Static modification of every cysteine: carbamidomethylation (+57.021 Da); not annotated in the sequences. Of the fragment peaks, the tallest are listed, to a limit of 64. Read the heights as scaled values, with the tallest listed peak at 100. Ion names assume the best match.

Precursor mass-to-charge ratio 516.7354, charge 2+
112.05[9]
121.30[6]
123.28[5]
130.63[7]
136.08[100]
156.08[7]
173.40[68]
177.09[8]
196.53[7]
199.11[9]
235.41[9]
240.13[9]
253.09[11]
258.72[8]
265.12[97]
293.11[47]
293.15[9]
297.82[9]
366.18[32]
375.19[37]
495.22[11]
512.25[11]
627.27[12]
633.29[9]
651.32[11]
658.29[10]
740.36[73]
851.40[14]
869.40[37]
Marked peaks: y2 at 177.09, y4 at 375.19, y5 at 512.25, y6 at 627.27, y7 at 740.36, y8 at 869.40, b2 at 293.11, b5 at 658.29, y8-H2O at 851.40, a2 at 265.12, internal PT at 199.11, internal DH at 253.09, internal IDH at 366.18, internal EIDH at 495.22, Y immonium at 136.08
Hits:
1. YEIDHPTSA [very strong]
Mods: none
Theoretical neutral mass: 1031.4560 Da
Backbone bonds with an ion: 6 of 8
Neutral mass: 1031.456 Da
Cleavage: one end was not made by the enzyme

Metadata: Sample organism: Ferrimicrobium acidiphilum DSM 19497. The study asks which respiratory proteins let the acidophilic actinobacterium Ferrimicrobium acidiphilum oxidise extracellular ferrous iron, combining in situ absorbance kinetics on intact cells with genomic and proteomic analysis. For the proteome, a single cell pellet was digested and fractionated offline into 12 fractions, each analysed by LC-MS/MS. The protease here was trypsin. The spectra come from Orbitrap Fusion, and fragmentation was by HCD.